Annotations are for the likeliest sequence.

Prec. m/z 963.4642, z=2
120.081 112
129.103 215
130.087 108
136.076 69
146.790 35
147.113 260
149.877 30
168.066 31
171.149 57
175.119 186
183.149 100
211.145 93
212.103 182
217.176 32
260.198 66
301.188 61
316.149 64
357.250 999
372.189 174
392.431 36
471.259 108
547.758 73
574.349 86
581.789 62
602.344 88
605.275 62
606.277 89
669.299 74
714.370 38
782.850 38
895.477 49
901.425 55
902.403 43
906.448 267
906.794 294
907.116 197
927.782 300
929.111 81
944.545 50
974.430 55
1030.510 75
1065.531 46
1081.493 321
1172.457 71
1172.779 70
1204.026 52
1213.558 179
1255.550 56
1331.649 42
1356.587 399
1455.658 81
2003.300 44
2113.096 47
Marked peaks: y1 (175.119) | y9 (1081.493) | y10 (1255.550) | y11 (1356.587) | y12 (1455.658) | b4 (372.189) | b5 (471.259) | imm(F) (120.081) | imm(Y) (136.076)
Rank 1: VSNAVVTC(pam)PAYFNDAQR
Reliability: 0.40
Close rivals: other (0.60)
Precursor neutral mass: 1924.914 Da

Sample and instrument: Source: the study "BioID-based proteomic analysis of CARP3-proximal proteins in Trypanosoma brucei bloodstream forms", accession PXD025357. Sample origin: Trypanosoma brucei. Recorded for this sample: material: cells; time: bloodstream form. Protein digestion was performed with trypsin. What were the spectra measured on? Q Exactive. Multiply charged fragments may be listed at their singly charged m/z, since the data were charge-deconvoluted.